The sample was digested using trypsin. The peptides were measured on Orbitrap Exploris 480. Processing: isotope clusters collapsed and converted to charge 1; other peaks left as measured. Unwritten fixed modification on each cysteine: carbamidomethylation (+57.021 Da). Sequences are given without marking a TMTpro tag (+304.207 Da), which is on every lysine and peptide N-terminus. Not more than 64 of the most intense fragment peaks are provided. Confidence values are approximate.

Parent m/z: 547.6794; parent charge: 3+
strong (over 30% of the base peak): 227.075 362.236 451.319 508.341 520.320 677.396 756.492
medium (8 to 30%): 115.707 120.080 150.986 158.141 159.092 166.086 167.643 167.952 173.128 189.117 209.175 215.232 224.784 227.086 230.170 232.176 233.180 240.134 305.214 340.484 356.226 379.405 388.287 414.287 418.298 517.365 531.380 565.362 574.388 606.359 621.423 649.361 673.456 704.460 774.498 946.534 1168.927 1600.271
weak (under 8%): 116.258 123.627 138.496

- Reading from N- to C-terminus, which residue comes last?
  It is lysine (K).

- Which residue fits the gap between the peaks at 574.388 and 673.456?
  Gap 99.068: valine (V), residue mass 99.068.

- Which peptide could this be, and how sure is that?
  IVGVTVM[Oxidation]LGK
Confidence: secure
Other possibilities: none in contention

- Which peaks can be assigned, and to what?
  - 305.214: cleaved tag
- 418.298: b(1)
- 451.319: y(1)
- 508.341: y(2)
- 517.365: b(2)
- 574.388: b(3)
- 621.423: y(3)
- 673.456: b(4)
- 704.460: y(4)-CH4SO
- 756.492: b(5)-H2O
- 774.498: b(5)

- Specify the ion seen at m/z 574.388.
  mz=574.388; ion=b(3); description=the first 3 residues (IVG), charge 1+

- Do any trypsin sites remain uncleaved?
  Zero missed sites.